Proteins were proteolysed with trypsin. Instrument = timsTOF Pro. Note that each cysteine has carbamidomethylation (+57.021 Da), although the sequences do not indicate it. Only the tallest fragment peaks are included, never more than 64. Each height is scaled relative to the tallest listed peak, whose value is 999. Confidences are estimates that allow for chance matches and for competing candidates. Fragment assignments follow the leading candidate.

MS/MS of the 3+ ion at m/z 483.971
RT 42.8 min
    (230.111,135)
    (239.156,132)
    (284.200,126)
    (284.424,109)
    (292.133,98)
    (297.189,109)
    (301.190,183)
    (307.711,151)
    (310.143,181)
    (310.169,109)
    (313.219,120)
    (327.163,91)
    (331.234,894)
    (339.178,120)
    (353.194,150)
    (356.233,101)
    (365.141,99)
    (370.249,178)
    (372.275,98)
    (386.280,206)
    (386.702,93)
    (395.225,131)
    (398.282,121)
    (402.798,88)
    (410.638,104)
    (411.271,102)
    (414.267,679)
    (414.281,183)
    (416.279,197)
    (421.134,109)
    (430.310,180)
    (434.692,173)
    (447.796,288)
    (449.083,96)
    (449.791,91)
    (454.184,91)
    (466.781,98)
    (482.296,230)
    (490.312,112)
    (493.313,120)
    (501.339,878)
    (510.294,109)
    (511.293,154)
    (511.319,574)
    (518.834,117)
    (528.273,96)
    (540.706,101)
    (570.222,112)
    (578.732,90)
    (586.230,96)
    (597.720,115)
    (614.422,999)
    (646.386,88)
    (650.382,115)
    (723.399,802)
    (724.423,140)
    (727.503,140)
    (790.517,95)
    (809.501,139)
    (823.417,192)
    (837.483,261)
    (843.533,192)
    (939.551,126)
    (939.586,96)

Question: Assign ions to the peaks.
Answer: 614.42 -> y6, 331.23 -> y3, 501.34 -> y5, 723.40 -> b7, 414.27 -> b4, 511.32 -> b5, 301.19 -> b3, 430.31 -> y4, 307.71 -> y6²⁺, 353.19 -> b7-H2O²⁺, 727.50 -> y7, 493.31 -> b5-H2O, 510.29 -> internal PDLLA, 466.78 -> b9-NH3²⁺, 939.59 -> y9

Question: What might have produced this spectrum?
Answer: KATLPPDLLAVLAK (prob. 99%)